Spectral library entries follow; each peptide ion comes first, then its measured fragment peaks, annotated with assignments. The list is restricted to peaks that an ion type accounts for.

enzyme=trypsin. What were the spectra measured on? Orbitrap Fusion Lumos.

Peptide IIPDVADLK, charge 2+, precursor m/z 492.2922
129.102 11 y1-H2O
130.086 3 y1-NH3
147.113 9 y1
183.149 10 int(IP-CO)
185.092 3 int(PD-CO)
199.180 57 a2
211.143 2 int(IP)
213.087 16 int(PD)
227.175 13 b2
242.186 4 y2-H2O
260.196 25 y2
286.140 3 int(DVA)
312.154 10 int(PDV)
375.222 7 y3
383.192 6 int(PDVA)
401.168 4 int(DVAD)
446.260 6 y4
498.219 37 int(PDVAD)
545.327 17 y5
611.305 5 int(PDVADL)
660.354 20 y6
724.379 3 b7
757.408 100 y7
Confidence: 99%

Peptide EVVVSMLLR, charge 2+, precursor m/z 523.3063
102.055 3 a1
171.149 12 int(VV-CO)
175.119 13 y1
199.143 4 int(VV)
201.123 53 a2
211.106 8 b2-H2O
229.118 26 b2
271.177 2 y2-NH3
286.174 3 int(VVS)
288.203 4 y2
310.175 14 b3-H2O
328.187 8 b3
384.256 2 y3-NH3
401.287 5 y3
532.326 11 y4
601.344 2 y5-H2O
619.358 100 y5
718.426 77 y6
817.493 70 y7
Confidence: 99%